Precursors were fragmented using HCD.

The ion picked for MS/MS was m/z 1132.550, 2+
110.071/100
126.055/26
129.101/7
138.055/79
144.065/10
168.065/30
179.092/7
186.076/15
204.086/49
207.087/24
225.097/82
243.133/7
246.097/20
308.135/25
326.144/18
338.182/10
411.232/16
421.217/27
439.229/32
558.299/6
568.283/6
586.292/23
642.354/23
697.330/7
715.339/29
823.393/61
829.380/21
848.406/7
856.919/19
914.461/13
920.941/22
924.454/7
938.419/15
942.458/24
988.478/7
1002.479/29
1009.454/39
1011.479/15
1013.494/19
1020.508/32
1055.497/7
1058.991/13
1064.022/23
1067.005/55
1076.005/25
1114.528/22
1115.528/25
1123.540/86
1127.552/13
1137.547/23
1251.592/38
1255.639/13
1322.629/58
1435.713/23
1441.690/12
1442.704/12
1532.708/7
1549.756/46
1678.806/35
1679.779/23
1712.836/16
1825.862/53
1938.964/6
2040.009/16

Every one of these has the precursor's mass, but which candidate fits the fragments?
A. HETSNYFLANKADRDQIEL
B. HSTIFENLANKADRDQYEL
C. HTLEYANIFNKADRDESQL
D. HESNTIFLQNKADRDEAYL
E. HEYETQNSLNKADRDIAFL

Best fit: B
Tally of matched b and y ions: 3 for A, 30 for B, 9 for C, 6 for D and 2 for E.

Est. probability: 99%
Explained peaks: {"110.07": "imm. H", "1123.54": "prec-H2O^2", "225.10": "b2", "823.39": "y6", "1322.63": "y11", "1067.01": "b18^2", "1825.86": "y15", "1549.76": "y13", "1009.45": "y8", "1251.59": "y10", "1678.81": "y14", "1020.51": "y17^2", "439.23": "b4", "1002.48": "b17^2", "715.34": "b6", "421.22": "b4-H2O", "308.14": "b3-H2O", "942.46": "b8", "207.09": "b2-H2O", "586.29": "b5", "1435.71": "y12", "1064.02": "y18^2", "1137.55": "y9", "920.94": "b16^2", "829.38": "b7", "856.92": "b15^2", "1013.49": "b9", "326.14": "b3", "1712.84": "b15", "411.23": "a4", "2040.01": "y17", "938.42": "y7", "1255.64": "b11", "1127.55": "b10", "1442.70": "b13 iso1", "1441.69": "b13", "1055.50": "y18-NH3^2", "848.41": "b15-NH3^2", "243.13": "y2-H2O", "924.45": "b8-H2O", "697.33": "b6-H2O", "1938.96": "y16", "558.30": "a5", "568.28": "b5-H2O"}